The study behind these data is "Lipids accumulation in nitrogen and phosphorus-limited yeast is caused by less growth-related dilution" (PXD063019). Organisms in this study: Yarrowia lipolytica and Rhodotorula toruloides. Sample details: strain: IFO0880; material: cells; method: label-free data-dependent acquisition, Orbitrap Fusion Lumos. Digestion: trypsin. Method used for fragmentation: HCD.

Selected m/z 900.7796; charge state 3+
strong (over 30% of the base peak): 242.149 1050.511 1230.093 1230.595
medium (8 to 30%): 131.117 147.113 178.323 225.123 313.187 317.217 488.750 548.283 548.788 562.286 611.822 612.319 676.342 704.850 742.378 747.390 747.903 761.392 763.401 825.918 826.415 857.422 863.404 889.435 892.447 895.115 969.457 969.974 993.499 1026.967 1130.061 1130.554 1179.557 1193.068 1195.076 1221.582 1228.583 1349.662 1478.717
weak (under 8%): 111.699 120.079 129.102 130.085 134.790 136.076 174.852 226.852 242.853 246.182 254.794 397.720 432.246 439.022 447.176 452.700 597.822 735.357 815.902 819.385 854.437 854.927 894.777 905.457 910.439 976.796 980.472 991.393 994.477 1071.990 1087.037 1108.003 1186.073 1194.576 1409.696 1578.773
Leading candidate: LQAESGRPHFVEGLEGTESMLDAVK
Assignment confidence: 0.99
Other possibilities: nothing close
Mods: none | Chemical formula: C116H186N32O40S | Precursor error: -2.0 ppm | Bonds covered: 18 of 24 | Measured neutral mass: 2699.317 Da
Peak assignments:
- 120.079: imm F
- 129.102: y1-H2O
- 130.085: y1-NH3
- 147.113: y1
- 225.123: b2-NH3
- 242.149: b2
- 246.182: y2
- 313.187: b3
- 317.217: y3
- 432.246: y4
- 488.750: b9²⁺
- 562.286: b10²⁺
- 611.822: b11²⁺
- 676.342: b12²⁺
- 704.850: b13²⁺
- 742.378: b7
- 761.392: b14²⁺
- 763.401: y7
- 825.918: b15²⁺
- 826.415: b15²⁺ iso1
- 854.437: b16²⁺
- 892.447: y8
- 894.777: precursor-H2O³⁺
- 895.115: precursor-NH3³⁺
- 969.457: b18²⁺
- 993.499: y9
- 1050.511: y10
- 1130.061: y21²⁺
- 1130.554: y21²⁺ iso1
- 1179.557: y11
- 1186.073: y22-NH3²⁺
- 1194.576: y22²⁺
- 1195.076: y22²⁺ iso1
- 1221.582: y23-NH3²⁺
- 1230.093: y23²⁺
- 1230.595: y23²⁺ iso1
- 1349.662: y13
- 1478.717: y14